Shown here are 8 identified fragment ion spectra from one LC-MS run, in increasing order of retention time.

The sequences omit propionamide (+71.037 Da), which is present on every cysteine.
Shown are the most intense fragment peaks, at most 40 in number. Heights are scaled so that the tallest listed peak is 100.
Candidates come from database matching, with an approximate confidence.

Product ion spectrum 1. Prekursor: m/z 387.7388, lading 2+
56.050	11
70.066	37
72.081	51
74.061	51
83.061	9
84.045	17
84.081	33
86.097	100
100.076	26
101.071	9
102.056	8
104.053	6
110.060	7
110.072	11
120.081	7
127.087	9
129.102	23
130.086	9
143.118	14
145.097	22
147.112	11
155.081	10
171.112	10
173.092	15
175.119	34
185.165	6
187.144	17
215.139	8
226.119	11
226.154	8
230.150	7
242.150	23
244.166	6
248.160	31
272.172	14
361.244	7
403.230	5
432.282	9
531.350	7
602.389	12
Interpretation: ATAVAITK
Certainty: very high
Error: -2.1 ppm
Bonds covered: 6 of 7
Identified fragments: 86.10 immonium L/I | 74.06 immonium T | 72.08 immonium V | 84.08 immonium K-NH3 | 248.16 y2 | 242.15 int AVA | 129.10 y1-H2O | 145.10 a2 | 187.14 int IT-CO | 173.09 b2 | 143.12 int AV-CO | 602.39 y6 | 147.11 y1 | 226.12 b3-H2O | 155.08 b2-H2O | 171.11 int AV | 432.28 y4 | 130.09 y1-NH3 | 215.14 int IT | 361.24 y3 | 531.35 y5 | 230.15 y2-H2O

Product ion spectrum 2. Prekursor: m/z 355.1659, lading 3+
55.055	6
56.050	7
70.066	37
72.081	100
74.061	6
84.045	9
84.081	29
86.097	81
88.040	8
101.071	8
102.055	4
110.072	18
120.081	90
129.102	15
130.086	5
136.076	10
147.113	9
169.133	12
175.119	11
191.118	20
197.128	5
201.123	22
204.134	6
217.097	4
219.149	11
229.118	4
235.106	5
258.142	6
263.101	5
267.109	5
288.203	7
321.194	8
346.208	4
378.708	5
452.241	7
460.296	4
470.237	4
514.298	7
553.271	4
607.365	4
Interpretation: AFDLM(ox)HEGK
Certainty: high
Error: -4.3 ppm
Bonds covered: 3 of 8
Identified fragments: 120.08 immonium F | 86.10 immonium L/I | 84.08 immonium K-NH3 | 191.12 a2 | 110.07 immonium H | 129.10 y1-H2O | 84.05 immonium E-H2O | 147.11 y1 | 88.04 immonium D | 74.06 y1++ | 204.13 y2 | 130.09 y1-NH3 | 553.27 y5-CH4SO | 470.24 y4 | 102.06 immonium E

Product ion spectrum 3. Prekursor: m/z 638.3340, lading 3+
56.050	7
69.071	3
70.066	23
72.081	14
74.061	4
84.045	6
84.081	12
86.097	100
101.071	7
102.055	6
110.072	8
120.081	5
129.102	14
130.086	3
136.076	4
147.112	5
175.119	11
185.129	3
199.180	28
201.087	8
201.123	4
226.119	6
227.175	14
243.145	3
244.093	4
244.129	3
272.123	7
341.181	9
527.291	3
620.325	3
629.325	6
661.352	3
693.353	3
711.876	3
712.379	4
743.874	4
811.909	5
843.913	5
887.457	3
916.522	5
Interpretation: IIAETGAGM(ox)HGVATATVAAR
Certainty: high
Error: -1.8 ppm
Bonds covered: 7 of 19
Identified fragments: 86.10 immonium L/I | 199.18 a2 | 72.08 immonium V | 227.18 b2 | 175.12 y1 | 110.07 immonium H | 201.09 int AE | 102.06 immonium E | 84.05 immonium E-H2O | 226.12 int ATA-H2O | 629.33 y13++ | 916.52 y10 | 843.91 y18++ | 743.87 y16++ | 74.06 immonium T | 201.12 int TV | 712.38 y16-CH4SO++ iso1 | 711.88 y16-CH4SO++ | 620.33 y13-H2O++ | 693.35 y15++ | 527.29 y11++ | 185.13 int IA | 661.35 y15-CH4SO++ | 244.13 int ATA

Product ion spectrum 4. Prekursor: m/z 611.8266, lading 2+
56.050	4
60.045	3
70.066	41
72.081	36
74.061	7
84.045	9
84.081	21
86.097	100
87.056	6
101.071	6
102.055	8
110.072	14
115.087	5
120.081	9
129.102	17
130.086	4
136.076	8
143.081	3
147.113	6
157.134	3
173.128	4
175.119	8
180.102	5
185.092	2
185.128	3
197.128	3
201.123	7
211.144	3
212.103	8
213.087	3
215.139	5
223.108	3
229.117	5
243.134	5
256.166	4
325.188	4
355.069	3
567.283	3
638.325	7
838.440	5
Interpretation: AALESIAYQTR
Certainty: very high
Error: +2.7 ppm
Bonds covered: 6 of 10
Identified fragments: 86.10 immonium L/I | 84.05 immonium E-H2O | 102.06 immonium E | 175.12 y1 | 136.08 immonium Y | 638.33 y5 | 74.06 immonium T | 101.07 immonium Q | 838.44 y7 | 115.09 a2 | 256.17 b3 | 60.05 immonium S | 143.08 b2 | 567.28 y4

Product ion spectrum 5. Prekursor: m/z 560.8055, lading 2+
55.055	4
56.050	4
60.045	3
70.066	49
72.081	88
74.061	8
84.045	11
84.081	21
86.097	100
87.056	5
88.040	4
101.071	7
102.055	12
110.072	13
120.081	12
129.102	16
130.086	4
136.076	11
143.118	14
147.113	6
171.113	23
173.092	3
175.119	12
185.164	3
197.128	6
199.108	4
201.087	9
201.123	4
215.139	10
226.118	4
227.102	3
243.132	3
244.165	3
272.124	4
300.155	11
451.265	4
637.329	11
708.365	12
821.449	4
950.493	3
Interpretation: VAEIAGEYLR
Certainty: very high
Error: +3.6 ppm
Bonds covered: 6 of 9
Identified fragments: 86.10 immonium L/I | 72.08 immonium V | 171.11 b2 | 143.12 a2 | 175.12 y1 | 102.06 immonium E | 708.37 y6 | 300.16 b3 | 637.33 y5 | 136.08 immonium Y | 84.05 immonium E-H2O | 215.14 int EI-CO | 201.09 int AE | 821.45 y7 | 451.27 y3 | 243.13 int EI | 950.49 y8 | 173.09 int AE-CO

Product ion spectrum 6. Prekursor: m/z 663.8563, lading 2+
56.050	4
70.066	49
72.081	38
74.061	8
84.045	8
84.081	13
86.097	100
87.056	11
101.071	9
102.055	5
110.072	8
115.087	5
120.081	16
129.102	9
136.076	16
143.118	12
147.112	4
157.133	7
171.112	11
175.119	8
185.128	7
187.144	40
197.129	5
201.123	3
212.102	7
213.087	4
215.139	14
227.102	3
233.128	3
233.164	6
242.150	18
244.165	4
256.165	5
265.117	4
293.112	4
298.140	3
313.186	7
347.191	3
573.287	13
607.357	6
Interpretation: TIYENVVYGLR
Certainty: high
Error: +0.1 ppm
Bonds covered: 3 of 10
Identified fragments: 86.10 immonium L/I | 187.14 a2 | 72.08 immonium V | 136.08 immonium Y | 215.14 b2 | 143.12 int GL-CO | 171.11 int GL | 87.06 immonium N | 175.12 y1 | 84.05 immonium E-H2O | 74.06 a1 | 313.19 int NVV | 607.36 y5 | 102.06 immonium E | 197.13 b2-H2O | 265.12 int YE-CO | 293.11 int YE

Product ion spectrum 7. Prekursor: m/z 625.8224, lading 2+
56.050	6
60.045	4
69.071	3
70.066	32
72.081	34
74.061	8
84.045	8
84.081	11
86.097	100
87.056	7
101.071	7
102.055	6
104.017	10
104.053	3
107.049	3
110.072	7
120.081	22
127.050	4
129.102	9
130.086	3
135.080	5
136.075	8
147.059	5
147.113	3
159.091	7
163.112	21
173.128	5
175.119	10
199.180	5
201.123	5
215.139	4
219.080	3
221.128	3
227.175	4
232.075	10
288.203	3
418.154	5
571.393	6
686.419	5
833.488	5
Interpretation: CGWFDAVILR
Certainty: very high
Error: +2.0 ppm
Bonds covered: 6 of 9
Identified fragments: 86.10 immonium L/I | 72.08 immonium V | 120.08 immonium F | 232.08 b2 | 175.12 y1 | 159.09 immonium W | 571.39 y5 | 199.18 int IL-CO | 418.15 b3 | 686.42 y6 | 147.06 a1 | 833.49 y7 | 227.18 int IL | 288.20 y2

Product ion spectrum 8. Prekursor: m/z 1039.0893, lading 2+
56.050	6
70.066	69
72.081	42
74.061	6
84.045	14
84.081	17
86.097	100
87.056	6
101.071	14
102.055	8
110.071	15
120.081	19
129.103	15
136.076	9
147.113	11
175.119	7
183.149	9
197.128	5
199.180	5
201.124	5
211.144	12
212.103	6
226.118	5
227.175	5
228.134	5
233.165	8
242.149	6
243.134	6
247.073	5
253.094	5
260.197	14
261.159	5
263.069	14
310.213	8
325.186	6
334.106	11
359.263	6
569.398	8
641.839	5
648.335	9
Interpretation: LFQDHDLALLEVNPLVIK
Certainty: high
Error: +1.0 ppm
Bonds covered: 6 of 17
Identified fragments: 86.10 immonium L/I | 70.07 immonium P | 72.08 immonium V | 120.08 immonium F | 84.08 immonium K-NH3 | 110.07 immonium H | 129.10 y1-H2O | 101.07 immonium Q | 260.20 y2 | 84.05 immonium E-H2O | 211.14 int PL | 147.11 y1 | 648.34 b11++ | 183.15 int PL-CO | 569.40 y5 | 310.21 int PLV | 102.06 immonium E | 233.17 a2 | 359.26 y3 | 212.10 int NP | 243.13 int LE | 87.06 immonium N | 325.19 int NPL | 227.18 int LL | 199.18 int LL-CO | 261.16 b2 | 253.09 int DH

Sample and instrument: Protein cleavage by trypsin. Precursors were fragmented using HCD; instrument: Q Exactive HF.